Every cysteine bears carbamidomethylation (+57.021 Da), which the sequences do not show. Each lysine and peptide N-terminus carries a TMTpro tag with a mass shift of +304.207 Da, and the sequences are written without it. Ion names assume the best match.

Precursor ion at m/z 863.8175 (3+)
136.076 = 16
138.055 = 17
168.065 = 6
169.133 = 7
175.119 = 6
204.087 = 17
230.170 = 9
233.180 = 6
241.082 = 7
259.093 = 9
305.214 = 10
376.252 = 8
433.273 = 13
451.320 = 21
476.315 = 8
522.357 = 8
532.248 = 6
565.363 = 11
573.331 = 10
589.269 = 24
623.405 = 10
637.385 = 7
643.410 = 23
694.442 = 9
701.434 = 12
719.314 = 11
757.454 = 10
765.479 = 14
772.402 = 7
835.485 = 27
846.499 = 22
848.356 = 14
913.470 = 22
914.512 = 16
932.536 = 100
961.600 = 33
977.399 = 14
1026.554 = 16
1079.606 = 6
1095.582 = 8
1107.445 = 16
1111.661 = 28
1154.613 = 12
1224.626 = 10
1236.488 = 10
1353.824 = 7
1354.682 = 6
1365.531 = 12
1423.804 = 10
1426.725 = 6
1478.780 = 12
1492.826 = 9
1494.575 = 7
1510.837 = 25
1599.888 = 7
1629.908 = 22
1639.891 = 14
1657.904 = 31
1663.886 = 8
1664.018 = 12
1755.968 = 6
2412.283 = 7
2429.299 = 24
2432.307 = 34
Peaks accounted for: 451.32 (y1 +K); 637.39 (y3 +GE); 835.49 (y5 +PT); 932.54 (y6 +P); 1079.61 (y7 +F); 1478.78 (y11); 1111.66 (b5); 1423.80 (b8 +PSQ); 1510.84 (b9 +S); 1657.90 (b10 +F); 1492.83 (b9-H2O); 1639.89 (b10-H2O); 1629.91 (a10); 305.21 (tag ion)
Candidates: {"TDSAKPSQSFPPTGEK": 0.90}
PTMs: only the fixed ones
Precursor mass error: +1.5 ppm
Share of listed intensity explained: 34%
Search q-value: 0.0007
Protein's organism: Rattus norvegicus
Measured neutral mass: 2588.431 Da
Likely co-fragmented peptide: AGPLGGSSYEEEEEEEGGGGGER/3 at m/z 862.72, with 175.12 (y1); 433.27 (b2); 532.25 (y6); 589.27 (y7); 643.41 (b4); 757.45 (b6)

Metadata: Biological source: Rattus norvegicus. Recorded for this sample: material: hippocampus; time: aged (70 weeks old at start); tmt mix: ethanol gavage and water gavage rats; fraction: 4. Proteins were subjected to digestion with trypsin. The instrument used was Q Exactive HF.